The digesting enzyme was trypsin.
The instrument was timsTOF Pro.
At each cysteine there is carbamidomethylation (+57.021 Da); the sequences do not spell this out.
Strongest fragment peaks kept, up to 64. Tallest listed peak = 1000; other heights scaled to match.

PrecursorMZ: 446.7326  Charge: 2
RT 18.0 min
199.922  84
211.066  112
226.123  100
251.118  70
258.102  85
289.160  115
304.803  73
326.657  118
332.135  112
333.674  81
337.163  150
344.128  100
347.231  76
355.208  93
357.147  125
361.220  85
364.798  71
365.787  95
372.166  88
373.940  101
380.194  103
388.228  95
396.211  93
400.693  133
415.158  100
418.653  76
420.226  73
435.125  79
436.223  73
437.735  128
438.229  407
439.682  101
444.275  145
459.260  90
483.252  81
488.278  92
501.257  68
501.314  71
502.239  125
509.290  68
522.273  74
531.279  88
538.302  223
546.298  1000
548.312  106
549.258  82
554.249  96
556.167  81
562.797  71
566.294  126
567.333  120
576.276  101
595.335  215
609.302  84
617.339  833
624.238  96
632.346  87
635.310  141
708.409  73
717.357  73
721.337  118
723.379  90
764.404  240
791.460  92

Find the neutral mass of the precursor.
891.451 Da, the result of (m/z minus 1.00728) times 2.

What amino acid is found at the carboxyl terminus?
It is arginine (R).

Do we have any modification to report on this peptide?
Modifications to report: none.

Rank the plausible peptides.
QFASAVNR (prob. 99%)

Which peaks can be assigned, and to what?
289.160: y2 | 388.228: y3 | 437.735: parent-H2O²⁺ | 438.229: parent-NH3²⁺ | 459.260: y4 | 546.298: y5 | 617.339: y6 | 764.404: y7

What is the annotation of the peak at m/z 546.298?
m/z 546.298: y5, the last 5 residues (SAVNR), charge 1+.

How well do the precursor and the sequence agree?
From the calculated m/z, 446.7354, an error of -6.3 ppm follows.

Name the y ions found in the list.
y2, y3, y4, y5, y6 and y7.

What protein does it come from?
Methionine--tRNA ligase (metG, B8H5U4), residues 385 to 392.